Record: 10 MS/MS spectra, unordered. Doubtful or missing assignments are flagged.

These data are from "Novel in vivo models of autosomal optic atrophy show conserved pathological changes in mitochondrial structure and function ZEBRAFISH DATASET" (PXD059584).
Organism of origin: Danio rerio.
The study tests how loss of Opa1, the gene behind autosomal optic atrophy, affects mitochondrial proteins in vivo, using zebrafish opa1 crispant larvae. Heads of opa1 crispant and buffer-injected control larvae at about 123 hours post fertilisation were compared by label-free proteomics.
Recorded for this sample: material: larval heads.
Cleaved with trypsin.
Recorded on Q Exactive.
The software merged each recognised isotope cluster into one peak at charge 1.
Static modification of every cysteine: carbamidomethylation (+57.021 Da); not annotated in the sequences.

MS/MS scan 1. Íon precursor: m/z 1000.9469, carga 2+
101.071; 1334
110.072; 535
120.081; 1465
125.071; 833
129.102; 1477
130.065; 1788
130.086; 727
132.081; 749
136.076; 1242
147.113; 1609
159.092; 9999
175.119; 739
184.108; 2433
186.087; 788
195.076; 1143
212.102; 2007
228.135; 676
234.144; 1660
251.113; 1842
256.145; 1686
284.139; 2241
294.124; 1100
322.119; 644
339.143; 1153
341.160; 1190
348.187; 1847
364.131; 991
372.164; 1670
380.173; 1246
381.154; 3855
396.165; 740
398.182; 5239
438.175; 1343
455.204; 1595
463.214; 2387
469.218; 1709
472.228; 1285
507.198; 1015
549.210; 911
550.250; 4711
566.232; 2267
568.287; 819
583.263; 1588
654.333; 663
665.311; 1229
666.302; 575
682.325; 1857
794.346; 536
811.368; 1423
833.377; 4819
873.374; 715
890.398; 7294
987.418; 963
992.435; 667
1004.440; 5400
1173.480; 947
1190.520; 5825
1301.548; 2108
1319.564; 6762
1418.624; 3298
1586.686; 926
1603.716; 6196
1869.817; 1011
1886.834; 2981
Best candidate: NPWGQVEWNGPWSDNSK
How sure: very strong
Close rivals: none
Molecular formula: C90H121N25O28
Bonds covered: 15 of 16
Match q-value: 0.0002
Species: Danio rerio
Ions assigned: 101.071 = imm Q; 129.102 = y1-18; 130.086 = y1-17; 147.113 = y1; 159.092 = imm W; 184.108 = a2; 186.087 = int GQ; 195.076 = b2-17; 212.102 = b2; 228.135 = int QV; 234.144 = y2; 256.145 = int PW-28; 284.139 = int PW; 341.160 = int PWG; 348.187 = y3; 372.164 = int WGQ; 380.173 = b3-18; 381.154 = b3-17; 398.182 = b3; 438.175 = b4-17; 455.204 = b4; 463.214 = y4; 469.218 = int PWGQ; 550.250 = y5; 566.232 = b5-17; 568.287 = int PWGQV; 583.263 = b5; 654.333 = a6; 682.325 = b6; 794.346 = b7-17; 811.368 = b7; 833.377 = y7; 873.374 = y8-17; 890.398 = y8; 987.418 = y9-17; 992.435 = precursor-17^2; 1004.440 = y9; 1190.520 = y10; 1301.548 = y11-18; 1319.564 = y11; 1418.624 = y12; 1586.686 = y14-17; 1603.716 = y14; 1869.817 = y16-17; 1886.834 = y16

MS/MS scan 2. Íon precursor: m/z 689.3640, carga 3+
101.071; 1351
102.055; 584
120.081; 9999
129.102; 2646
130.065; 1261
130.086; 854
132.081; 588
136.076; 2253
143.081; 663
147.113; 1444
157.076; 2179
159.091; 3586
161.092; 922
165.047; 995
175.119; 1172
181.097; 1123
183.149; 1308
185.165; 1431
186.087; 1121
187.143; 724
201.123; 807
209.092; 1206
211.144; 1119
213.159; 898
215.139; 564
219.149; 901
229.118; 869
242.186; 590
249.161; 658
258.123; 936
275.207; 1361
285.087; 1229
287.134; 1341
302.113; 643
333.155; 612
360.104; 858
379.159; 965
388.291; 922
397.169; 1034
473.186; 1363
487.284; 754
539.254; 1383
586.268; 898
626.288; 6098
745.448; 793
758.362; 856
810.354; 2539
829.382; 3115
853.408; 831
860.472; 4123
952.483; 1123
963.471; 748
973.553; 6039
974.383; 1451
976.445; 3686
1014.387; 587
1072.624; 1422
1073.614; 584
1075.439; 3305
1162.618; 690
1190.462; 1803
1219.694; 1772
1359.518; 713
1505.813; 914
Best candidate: QPTSFTGQFVIDEDILKK
How sure: very strong
Close rivals: none
Molecular formula: C94H148N22O30
Bonds covered: 9 of 17
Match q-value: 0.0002
Species: Danio rerio
Ions assigned: 101.071 = a1; 102.055 = imm E; 120.081 = imm F; 129.102 = y1-18; 130.086 = y1-17; 147.113 = y1; 185.165 = int VI-28; 186.087 = int GQ; 201.123 = int ID-28; 209.092 = b2-17; 213.159 = int VI; 229.118 = int ID; 242.186 = int LK; 275.207 = y2; 287.134 = int TGQ; 333.155 = int GQF; 360.104 = int DED; 388.291 = y3; 397.169 = b4-17; 473.186 = int IDED; 487.284 = y8^2; 745.448 = y6; 829.382 = b8-18; 860.472 = y7; 973.553 = y8; 976.445 = b9-18; 1072.624 = y9; 1219.694 = y10; 1505.813 = y13

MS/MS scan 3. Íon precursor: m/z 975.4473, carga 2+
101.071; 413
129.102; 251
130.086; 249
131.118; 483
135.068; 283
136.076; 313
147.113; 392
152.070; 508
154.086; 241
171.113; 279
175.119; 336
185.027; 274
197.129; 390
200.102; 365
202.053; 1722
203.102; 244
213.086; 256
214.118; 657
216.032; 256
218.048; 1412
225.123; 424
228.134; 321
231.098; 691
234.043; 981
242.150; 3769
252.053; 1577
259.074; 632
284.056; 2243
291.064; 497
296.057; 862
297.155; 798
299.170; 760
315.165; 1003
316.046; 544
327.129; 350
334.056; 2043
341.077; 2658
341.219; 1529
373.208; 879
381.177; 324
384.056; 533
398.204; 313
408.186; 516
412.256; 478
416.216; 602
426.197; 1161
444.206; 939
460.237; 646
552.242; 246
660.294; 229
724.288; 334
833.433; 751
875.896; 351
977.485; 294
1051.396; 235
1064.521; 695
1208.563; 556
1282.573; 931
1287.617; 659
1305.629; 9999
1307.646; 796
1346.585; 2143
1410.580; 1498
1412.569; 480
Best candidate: IQVAQPVVEM(ox)DGDEM(ox)TR
How sure: strong
Close rivals: none
Molecular formula: C79H132N22O31S2
Bonds covered: 7 of 16
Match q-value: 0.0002
Species: Danio rerio
Ions assigned: 101.071 = imm Q; 175.119 = y1; 225.123 = b2-17; 242.150 = b2; 341.219 = b3; 412.256 = b4; 552.242 = y4; 660.294 = y6-64; 724.288 = y6; 1051.396 = y9-64; 1346.585 = y12-64; 1410.580 = y12

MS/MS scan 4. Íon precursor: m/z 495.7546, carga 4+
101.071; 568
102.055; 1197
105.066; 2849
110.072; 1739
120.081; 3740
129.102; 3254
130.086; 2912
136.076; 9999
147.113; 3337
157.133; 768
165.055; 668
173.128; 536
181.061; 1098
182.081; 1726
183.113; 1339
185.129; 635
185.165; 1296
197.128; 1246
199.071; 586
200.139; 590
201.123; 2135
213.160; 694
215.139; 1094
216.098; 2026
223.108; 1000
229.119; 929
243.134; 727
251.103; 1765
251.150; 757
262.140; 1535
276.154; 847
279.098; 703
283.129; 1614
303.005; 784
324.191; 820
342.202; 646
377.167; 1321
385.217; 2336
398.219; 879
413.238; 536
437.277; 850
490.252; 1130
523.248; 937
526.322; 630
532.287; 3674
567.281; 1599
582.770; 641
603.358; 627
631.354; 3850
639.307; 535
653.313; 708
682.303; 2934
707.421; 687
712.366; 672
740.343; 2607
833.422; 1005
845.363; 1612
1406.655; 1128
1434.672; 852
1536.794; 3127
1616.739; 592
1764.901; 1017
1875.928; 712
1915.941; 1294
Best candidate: SQVEIFRFFDHENALK
How sure: strong
Close rivals: none
Molecular formula: C91H134N24O26
Bonds covered: 4 of 15
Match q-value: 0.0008
Species: Danio rerio
Ions assigned: 101.071 = imm Q; 102.055 = imm E; 110.072 = imm H; 120.081 = imm F; 129.102 = y1-18; 130.086 = y1-17; 147.113 = y1; 199.071 = b2-17; 216.098 = b2; 324.191 = int VEI-18; 342.202 = int VEI; 833.422 = y13^2; 1536.794 = y12; 1764.901 = y14; 1875.928 = y15-17

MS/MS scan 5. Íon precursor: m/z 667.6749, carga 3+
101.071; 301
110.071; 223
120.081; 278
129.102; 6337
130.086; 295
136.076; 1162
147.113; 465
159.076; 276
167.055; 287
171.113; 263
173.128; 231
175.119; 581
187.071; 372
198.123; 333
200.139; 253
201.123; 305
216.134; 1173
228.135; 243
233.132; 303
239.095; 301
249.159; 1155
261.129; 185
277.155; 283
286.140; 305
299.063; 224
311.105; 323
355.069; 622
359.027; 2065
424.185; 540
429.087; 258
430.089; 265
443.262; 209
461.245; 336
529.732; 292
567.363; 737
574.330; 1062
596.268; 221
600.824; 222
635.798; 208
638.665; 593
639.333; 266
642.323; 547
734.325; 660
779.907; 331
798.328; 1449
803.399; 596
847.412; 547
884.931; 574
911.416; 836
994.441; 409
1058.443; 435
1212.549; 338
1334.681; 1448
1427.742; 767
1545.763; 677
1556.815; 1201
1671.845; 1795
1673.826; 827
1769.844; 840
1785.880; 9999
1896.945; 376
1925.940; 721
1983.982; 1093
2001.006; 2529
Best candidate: SKNDENIRQINDLSAQR
How sure: very weak
Close rivals: SKNDENLRQLNDLSAQR, very weak; SKNDENLRQINDLSAQR, very weak
I/L variants: identical fragment masses.
Ions assigned under the best match: 101.071 = imm Q; 175.119 = y1; 198.123 = b2-18; 216.134 = b2; 461.245 = y4; 574.330 = y5; 600.824 = y10^2; 638.665 = y16^3; 803.399 = y7; 884.931 = y15-17^2; 1556.815 = y13; 1671.845 = y14; 1785.880 = y15; 1896.945 = y16-17; 2001.006 = precursor

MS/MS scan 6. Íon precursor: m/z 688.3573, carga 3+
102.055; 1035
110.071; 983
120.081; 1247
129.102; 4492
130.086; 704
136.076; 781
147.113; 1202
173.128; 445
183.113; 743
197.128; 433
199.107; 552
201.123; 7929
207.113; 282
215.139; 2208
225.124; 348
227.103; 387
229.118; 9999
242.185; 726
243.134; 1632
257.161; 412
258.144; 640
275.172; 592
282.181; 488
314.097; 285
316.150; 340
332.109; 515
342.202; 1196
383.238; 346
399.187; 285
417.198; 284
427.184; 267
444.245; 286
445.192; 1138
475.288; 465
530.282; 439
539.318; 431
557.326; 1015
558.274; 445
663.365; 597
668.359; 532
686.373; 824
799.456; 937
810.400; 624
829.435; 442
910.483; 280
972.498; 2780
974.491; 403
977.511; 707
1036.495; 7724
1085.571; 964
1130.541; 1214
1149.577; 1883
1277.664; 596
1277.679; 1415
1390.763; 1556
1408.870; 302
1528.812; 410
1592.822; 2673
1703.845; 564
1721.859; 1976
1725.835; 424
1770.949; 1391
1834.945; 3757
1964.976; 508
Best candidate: VELESDIKLPEM(ox)TSSIQK
How sure: very strong
Close rivals: none
Molecular formula: C88H151N21O33S
Bonds covered: 13 of 17
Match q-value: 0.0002
Species: Danio rerio
Ions assigned: 102.055 = imm E; 129.102 = y1-18; 130.086 = y1-17; 147.113 = y1; 199.107 = int PE-28; 201.123 = a2; 215.139 = int EL-28; 225.124 = int EL-18; 227.103 = int PE; 229.118 = b2; 242.185 = int IK; 243.134 = int EL; 257.161 = y2-18; 258.144 = y2-17; 275.172 = y2; 314.097 = int ESD-18; 316.150 = int SDI; 332.109 = int ESD; 342.202 = b3; 444.245 = int SDIK; 445.192 = int LESD; 475.288 = y4; 530.282 = a5; 558.274 = b5; 663.365 = y6; 810.400 = y7; 972.498 = y9-64; 1036.495 = y9; 1149.577 = y10; 1277.679 = y11; 1390.763 = y12; 1528.812 = y14-64; 1592.822 = y14; 1703.845 = y15-18; 1721.859 = y15; 1770.949 = y16-64; 1834.945 = y16

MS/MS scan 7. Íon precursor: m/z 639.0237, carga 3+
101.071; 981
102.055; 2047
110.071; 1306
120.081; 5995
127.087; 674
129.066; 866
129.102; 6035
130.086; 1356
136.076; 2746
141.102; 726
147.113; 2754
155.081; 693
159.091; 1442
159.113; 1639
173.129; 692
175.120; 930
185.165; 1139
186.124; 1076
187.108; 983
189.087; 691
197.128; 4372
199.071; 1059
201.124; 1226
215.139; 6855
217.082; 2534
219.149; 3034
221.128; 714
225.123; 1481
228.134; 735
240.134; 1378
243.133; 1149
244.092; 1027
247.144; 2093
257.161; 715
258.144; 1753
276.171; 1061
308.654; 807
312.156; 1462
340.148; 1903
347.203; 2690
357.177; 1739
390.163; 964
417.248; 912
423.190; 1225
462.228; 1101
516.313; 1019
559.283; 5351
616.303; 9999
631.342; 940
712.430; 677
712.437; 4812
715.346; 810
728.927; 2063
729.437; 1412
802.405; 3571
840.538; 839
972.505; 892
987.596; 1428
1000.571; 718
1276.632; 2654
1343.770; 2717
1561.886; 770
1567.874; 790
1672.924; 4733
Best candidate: ELSELNELFKPVVAAQK
How sure: very strong
Close rivals: none
Molecular formula: C87H143N21O27
Bonds covered: 9 of 16
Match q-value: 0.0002
Species: Danio rerio
Ions assigned: 101.071 = imm Q; 102.055 = a1; 120.081 = imm F; 129.102 = y1-18; 130.086 = y1-17; 147.113 = y1; 215.139 = a2; 225.123 = b2-18; 243.133 = b2; 257.161 = y2-18; 258.144 = y2-17; 312.156 = b3-18; 357.177 = int ELN; 417.248 = y4; 516.313 = y5; 712.437 = y7; 728.927 = y13^2; 840.538 = y8; 987.596 = y9; 1343.770 = y12; 1567.874 = y14-18; 1672.924 = y15

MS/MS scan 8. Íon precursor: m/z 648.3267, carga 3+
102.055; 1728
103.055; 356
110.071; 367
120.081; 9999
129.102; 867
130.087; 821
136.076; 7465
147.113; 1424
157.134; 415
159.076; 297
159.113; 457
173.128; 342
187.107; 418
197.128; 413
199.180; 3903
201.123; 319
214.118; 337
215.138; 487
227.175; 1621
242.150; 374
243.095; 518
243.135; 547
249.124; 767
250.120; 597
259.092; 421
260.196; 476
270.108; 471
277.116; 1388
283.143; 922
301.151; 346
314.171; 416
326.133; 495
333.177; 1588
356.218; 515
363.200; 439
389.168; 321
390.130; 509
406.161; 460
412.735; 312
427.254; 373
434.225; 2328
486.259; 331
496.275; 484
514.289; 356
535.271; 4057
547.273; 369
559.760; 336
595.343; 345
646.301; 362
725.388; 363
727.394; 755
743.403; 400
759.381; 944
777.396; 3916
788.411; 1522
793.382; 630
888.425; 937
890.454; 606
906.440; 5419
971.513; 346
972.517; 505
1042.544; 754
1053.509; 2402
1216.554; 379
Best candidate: LLEASVNYFEEITTGEK
How sure: very strong
Close rivals: none
Molecular formula: C87H135N19O31
Bonds covered: 12 of 16
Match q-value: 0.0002
Species: Danio rerio
Ions assigned: 102.055 = imm E; 120.081 = imm F; 129.102 = y1-18; 130.087 = y1-17; 136.076 = imm Y; 147.113 = y1; 159.076 = int AS; 159.113 = int SV-28; 187.107 = int SV; 197.128 = int IT-18; 199.180 = a2; 214.118 = int VN; 215.138 = int IT; 227.175 = b2; 243.135 = int LE; 249.124 = int FE-28; 259.092 = int EE; 277.116 = int FE; 301.151 = int SVN; 314.171 = int LEA; 333.177 = y3; 356.218 = b3; 389.168 = int TTGE; 406.161 = int FEE; 427.254 = b4; 434.225 = y4; 496.275 = b5-18; 514.289 = b5; 535.271 = y5; 595.343 = b6-18; 727.394 = b7; 759.381 = y7-18; 777.396 = y7; 888.425 = y8-18; 890.454 = b8; 906.440 = y8; 1053.509 = y9

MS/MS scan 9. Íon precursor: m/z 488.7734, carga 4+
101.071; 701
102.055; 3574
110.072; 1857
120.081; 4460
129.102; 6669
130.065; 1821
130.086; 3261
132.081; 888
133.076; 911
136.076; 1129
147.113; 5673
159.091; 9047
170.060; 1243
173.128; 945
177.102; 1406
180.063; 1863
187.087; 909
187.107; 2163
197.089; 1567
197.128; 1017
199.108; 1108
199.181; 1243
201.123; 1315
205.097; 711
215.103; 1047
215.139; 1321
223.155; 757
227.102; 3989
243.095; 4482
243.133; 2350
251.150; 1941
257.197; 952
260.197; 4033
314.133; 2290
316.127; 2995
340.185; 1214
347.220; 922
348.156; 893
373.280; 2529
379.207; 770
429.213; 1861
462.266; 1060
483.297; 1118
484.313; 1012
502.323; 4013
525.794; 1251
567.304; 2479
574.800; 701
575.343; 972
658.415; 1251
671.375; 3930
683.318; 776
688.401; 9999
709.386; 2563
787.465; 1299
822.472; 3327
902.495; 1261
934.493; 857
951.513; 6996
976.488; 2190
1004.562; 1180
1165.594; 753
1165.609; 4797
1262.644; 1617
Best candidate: KKPEPELEVDVWELLK
How sure: very strong
Close rivals: none
Molecular formula: C91H146N20O27
Bonds covered: 12 of 15
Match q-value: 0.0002
Species: Danio rerio
Ions assigned: 102.055 = imm E; 129.102 = b2^2; 130.086 = y1-17; 147.113 = y1; 159.091 = imm W; 187.107 = int VD-28; 199.108 = int PE-28; 215.103 = int VD; 215.139 = int EL-28; 227.102 = int PE; 243.133 = int EL; 257.197 = b2; 260.197 = y2; 316.127 = int WE; 340.185 = int PEL; 373.280 = y3; 429.213 = int WEL; 483.297 = b4; 484.313 = y4-18; 502.323 = y4; 525.794 = b9^2; 574.800 = b10-17^2; 671.375 = y5-17; 683.318 = int PELEVD; 688.401 = y5; 709.386 = b6; 787.465 = y6; 822.472 = b7; 902.495 = y7; 934.493 = b8-17; 951.513 = b8; 1165.609 = b10

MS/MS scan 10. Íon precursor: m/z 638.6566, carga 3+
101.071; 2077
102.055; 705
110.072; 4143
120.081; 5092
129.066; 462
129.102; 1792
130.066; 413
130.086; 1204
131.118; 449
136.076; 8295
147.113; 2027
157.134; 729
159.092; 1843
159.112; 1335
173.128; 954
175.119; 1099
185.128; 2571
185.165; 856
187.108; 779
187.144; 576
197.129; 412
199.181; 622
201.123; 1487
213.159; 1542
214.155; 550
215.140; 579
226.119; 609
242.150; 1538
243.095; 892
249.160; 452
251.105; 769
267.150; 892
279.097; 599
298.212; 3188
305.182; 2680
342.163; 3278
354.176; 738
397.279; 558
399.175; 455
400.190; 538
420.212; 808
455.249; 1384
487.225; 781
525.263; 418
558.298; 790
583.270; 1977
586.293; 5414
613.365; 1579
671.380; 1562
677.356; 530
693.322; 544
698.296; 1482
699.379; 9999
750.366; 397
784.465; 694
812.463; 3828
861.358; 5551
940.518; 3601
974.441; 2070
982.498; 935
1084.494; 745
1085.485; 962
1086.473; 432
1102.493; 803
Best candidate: RQDSVLLQIYDYDGTK
How sure: very strong
Close rivals: none
Molecular formula: C84H132N22O29
Bonds covered: 12 of 15
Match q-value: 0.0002
Species: Danio rerio
Ions assigned: 101.071 = imm Q; 129.102 = y1-18; 130.086 = y1-17; 136.076 = imm Y; 147.113 = y1; 159.112 = int SV-28; 185.165 = int VL-28; 187.108 = int SV; 213.159 = int VL; 214.155 = int LQ-28; 242.150 = int LQ; 279.097 = int YD; 305.182 = y3; 400.190 = b3; 420.212 = y4; 487.225 = b4; 558.298 = a5; 583.270 = y5; 586.293 = b5; 671.380 = a6; 698.296 = y6; 699.379 = b6; 784.465 = a7; 812.463 = b7; 861.358 = y7; 940.518 = b8; 974.441 = y8; 1084.494 = y9-18; 1085.485 = y9-17; 1102.493 = y9